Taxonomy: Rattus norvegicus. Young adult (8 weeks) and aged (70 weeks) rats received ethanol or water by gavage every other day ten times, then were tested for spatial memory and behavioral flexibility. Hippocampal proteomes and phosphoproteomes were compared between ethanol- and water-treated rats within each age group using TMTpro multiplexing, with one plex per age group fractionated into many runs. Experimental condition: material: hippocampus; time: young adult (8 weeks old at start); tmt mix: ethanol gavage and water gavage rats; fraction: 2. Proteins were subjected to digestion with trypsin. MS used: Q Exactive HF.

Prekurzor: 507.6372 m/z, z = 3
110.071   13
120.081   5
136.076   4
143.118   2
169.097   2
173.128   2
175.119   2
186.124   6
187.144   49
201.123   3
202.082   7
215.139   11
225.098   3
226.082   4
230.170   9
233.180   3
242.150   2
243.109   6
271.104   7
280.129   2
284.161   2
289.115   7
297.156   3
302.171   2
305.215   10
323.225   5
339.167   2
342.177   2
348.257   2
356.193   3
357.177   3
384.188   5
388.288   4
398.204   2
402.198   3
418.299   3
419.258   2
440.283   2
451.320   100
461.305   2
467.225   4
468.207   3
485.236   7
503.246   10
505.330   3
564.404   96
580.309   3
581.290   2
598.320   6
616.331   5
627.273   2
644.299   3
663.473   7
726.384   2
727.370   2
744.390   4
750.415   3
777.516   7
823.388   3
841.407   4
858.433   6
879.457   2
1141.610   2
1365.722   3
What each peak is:
451.320 y1 +K(+304.21)
564.404 y2 +I
663.473 y3 +V
777.516 y4 +N
215.139 b2 +TL
302.171 b3 +S
503.246 b5 +NS
616.331 b6 +L
744.390 b7 +Q
858.433 b8 +N
284.161 b3-18
398.204 b4-18
485.236 b5-18
598.320 b6-18
726.384 b7-18
727.370 b7-17
841.407 b8-17
187.144 a2
173.128 int. LS-28
201.123 int. LS
202.082 int. SN
242.150 int. LQ
243.109 int. QN
271.104 int. SNS-18
289.115 int. SNS
342.177 int. QNV
356.193 int. LQN
402.198 int. LSNS
305.215 intact tag
Possible sequences: {"TLSNSLQNVIK(+304.21)": 0.99}
PTMs: a TMTpro tag on K11 | Calculated mass: 1519.8894 Da | Mass error: +0.2 ppm | Matched intensity: 75% | Source protein: Exocyst complex component (Exoc6b, A0ABK0M2U2) | Residues: 536-546 | Species: Rattus norvegicus | Neutral mass: 1519.890 Da | Residues the ladder does not order: T1-L2, N4-S5